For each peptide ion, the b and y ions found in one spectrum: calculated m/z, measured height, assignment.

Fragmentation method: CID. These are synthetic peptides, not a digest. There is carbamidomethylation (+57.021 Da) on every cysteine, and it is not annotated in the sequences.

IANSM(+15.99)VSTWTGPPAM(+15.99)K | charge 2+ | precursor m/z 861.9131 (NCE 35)
294.15 (0.030) "y2", 299.17 (0.010) "b3"
365.19 (0.030) "y3", 386.20 (0.030) "b4"
452.22 (0.020) "y8(2+)", 462.24 (0.070) "y4"
533.24 (0.080) "b5", 559.29 (0.710) "y5"
616.31 (0.800) "y6", 632.31 (0.230) "b6"
669.32 (0.020) "y12(2+)", 712.83 (0.060) "y13(2+)"
717.36 (0.710) "y7", 719.34 (0.090) "b7"
769.85 (0.190) "y14(2+)", 805.37 (0.040) "y15(2+)"
820.39 (0.150) "b8", 903.44 (0.420) "y8"
1004.49 (0.330) "y9", 1006.47 (0.200) "b9"
1091.52 (1.000) "y10", 1107.51 (0.200) "b10"
1164.54 (0.310) "b11", 1190.59 (0.370) "y11"
1261.59 (0.030) "b12", 1337.62 (0.100) "y12"
1358.64 (0.020) "b13", 1424.65 (0.090) "y13"
1429.68 (0.070) "b14", 1538.70 (0.010) "y14"
1576.71 (0.070) "b15"

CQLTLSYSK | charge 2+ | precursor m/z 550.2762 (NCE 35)
234.14 (0.070) "y2", 289.10 (0.395) "b2"
397.21 (0.116) "y3", 402.18 (0.256) "b3"
484.24 (0.349) "y4", 503.23 (0.070) "b4"
597.32 (0.302) "y5", 616.31 (0.047) "b5"
698.37 (0.674) "y6", 703.34 (0.023) "b6"
811.46 (1.000) "y7", 939.51 (0.023) "y8"

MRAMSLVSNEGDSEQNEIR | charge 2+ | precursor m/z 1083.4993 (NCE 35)
531.29 (0.030) "y4", 577.26 (0.010) "b5"
645.78 (0.010) "y11(2+)", 659.35 (0.140) "y5"
690.34 (0.040) "b6", 788.39 (0.020) "y6"
789.41 (0.120) "b7", 875.42 (1.000) "y7"
876.44 (0.350) "b8", 939.90 (0.020) "b17(2+)"
990.45 (0.100) "y8", 996.44 (0.010) "b18(2+)"
1017.98 (0.020) "y18(2+)", 1047.47 (0.250) "y9"
1119.53 (0.200) "b10", 1176.51 (0.060) "y10"
1290.56 (0.060) "y11", 1291.58 (0.950) "b12"
1377.59 (0.140) "y12", 1378.61 (0.080) "b13"
1476.66 (0.060) "y13", 1507.65 (0.130) "b14"
1589.74 (0.020) "y14", 1635.71 (0.020) "b15"
1676.77 (0.020) "y15", 1749.75 (0.020) "b16"
1807.81 (0.010) "y16", 1878.80 (0.160) "b17"
1991.88 (0.060) "b18"

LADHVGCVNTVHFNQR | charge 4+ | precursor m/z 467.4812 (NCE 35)
185.13 (0.030) "b2", 268.64 (0.010) "b5(2+)"
351.18 (0.050) "y5(2+)", 372.20 (0.010) "y9(3+)"
377.17 (0.030) "b7(2+)", 400.71 (0.030) "y6(2+)"
417.22 (0.010) "y3", 425.54 (0.010) "y10(3+)"
426.71 (0.020) "b8(2+)", 435.21 (0.020) "b12(3+)"
437.21 (0.040) "b4", 444.55 (0.020) "y11(3+)"
451.24 (0.050) "y7(2+)", 477.57 (0.020) "y12(3+)"
483.73 (0.010) "b9(2+)", 508.26 (0.190) "y8(2+)"
523.26 (0.070) "y13(3+)", 534.25 (0.010) "b10(2+)"
557.79 (0.110) "y9(2+)", 561.60 (0.690) "y14(3+)"
564.29 (0.030) "y4", 585.28 (1.000) "y15(3+)"
637.81 (0.030) "y10(2+)", 666.32 (0.150) "y11(2+)"
701.35 (0.040) "y5", 715.85 (0.050) "y12(2+)"
753.33 (0.030) "b7"

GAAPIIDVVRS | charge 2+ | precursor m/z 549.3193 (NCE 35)
200.10 (0.020) "b3", 262.15 (0.030) "y2"
361.22 (0.030) "y3", 410.24 (0.030) "b5"
449.77 (1.000) "y8(2+)", 460.29 (0.020) "y4"
485.29 (0.200) "y9(2+)", 496.80 (0.520) "b10(2+)"
520.81 (0.120) "y10(2+)", 523.32 (0.060) "b6"
575.31 (0.080) "y5", 638.35 (0.020) "b7"
688.40 (0.070) "y6", 737.42 (0.020) "b8"
801.48 (0.020) "y7", 836.49 (0.040) "b9"
898.54 (0.130) "y8"

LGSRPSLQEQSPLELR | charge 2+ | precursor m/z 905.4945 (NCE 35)
288.20 (0.270) "y2", 414.25 (0.230) "b4"
417.25 (0.020) "y3", 484.76 (0.020) "b9(2+)"
511.30 (0.010) "b5", 530.33 (0.010) "y4"
592.31 (0.070) "b11(2+)", 598.33 (0.040) "b6"
627.38 (0.250) "y5", 640.83 (0.050) "b12(2+)"
650.35 (0.010) "y11(2+)", 697.38 (0.060) "b13(2+)"
698.88 (0.070) "y12(2+)", 711.41 (0.060) "b7"
714.41 (0.230) "y6", 761.90 (0.060) "b14(2+)"
776.93 (0.090) "y13(2+)", 818.44 (0.030) "b15(2+)"
820.44 (0.130) "y14(2+)", 839.47 (0.170) "b8"
842.47 (0.480) "y7", 848.95 (0.030) "y15(2+)"
968.52 (0.520) "b9", 971.52 (0.200) "y8"
1096.57 (0.210) "b10", 1099.57 (0.180) "y9"
1183.61 (0.320) "b11", 1212.66 (0.110) "y10"
1299.69 (0.060) "y11", 1393.74 (0.140) "b13"
1396.74 (1.000) "y12", 1522.79 (0.910) "b14"
1635.87 (0.230) "b15"

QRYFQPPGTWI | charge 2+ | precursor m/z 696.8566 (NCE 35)
285.17 (0.040) "b2", 318.18 (0.060) "y2"
419.23 (0.170) "y3", 448.23 (0.020) "b3"
538.27 (0.090) "b9(2+)", 573.30 (0.070) "y5"
595.30 (0.090) "b4", 631.31 (0.390) "b10(2+)"
632.83 (0.020) "y10(2+)", 670.36 (1.000) "y6"
723.36 (0.820) "b5", 798.41 (0.050) "y7"
820.41 (0.040) "b6", 974.48 (0.020) "b8"
1075.53 (0.120) "b9", 1108.55 (0.020) "y9"